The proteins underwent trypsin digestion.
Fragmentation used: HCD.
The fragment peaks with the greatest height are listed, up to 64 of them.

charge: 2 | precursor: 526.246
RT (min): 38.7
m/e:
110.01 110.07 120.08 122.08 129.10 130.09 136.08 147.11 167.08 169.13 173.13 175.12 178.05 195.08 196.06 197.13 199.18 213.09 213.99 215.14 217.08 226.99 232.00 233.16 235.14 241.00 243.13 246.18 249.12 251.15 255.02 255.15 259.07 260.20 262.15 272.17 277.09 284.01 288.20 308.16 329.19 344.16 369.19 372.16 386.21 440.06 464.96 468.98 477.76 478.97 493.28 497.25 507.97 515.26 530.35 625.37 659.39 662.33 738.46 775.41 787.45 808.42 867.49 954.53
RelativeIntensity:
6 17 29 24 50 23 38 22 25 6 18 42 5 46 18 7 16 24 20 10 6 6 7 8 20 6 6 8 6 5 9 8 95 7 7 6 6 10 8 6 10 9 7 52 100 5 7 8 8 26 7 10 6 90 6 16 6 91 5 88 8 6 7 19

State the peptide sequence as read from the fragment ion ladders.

With a charge of 2+, the precursor at m/z 526.246 amounts to 1050.477 Da as a neutral molecule.

For the y series, read from the C-terminus and start from water plus a proton (19.018):
y1 175.12: +156.10 = R
y2 272.17: +97.05 = P
y3 329.19: +57.02 = G
y4 386.21: +57.02 = G
y5 515.26: +129.05 = E
y6 662.33: +147.07 = F
y7 775.41: +113.08 = L/I
Subtract the last y ion from the whole peptide (MH+): 276.07 = a gap, perhaps E + M(+15.99)

These steps get as far as <276.07>LFEGGPR, leaving the gaps open. I and L are not distinguished.

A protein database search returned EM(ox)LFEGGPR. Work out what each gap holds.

EM(ox) weighs 276.078, for the gap of 276.07.
Calculated mass 1050.480 Da; observed 1050.477 Da.

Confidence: 99%
Annotated peaks: {"120.08": "imm(F)", "175.12": "y1", "213.09": "b2-CH4SO", "255.15": "y2-NH3", "259.07": "b2-H2O", "272.17": "y2", "277.09": "b2", "329.19": "y3", "369.19": "y4-NH3", "372.16": "b3-H2O", "386.21": "y4", "497.25": "y5-H2O", "515.26": "y5", "662.33": "y6", "775.41": "y7"}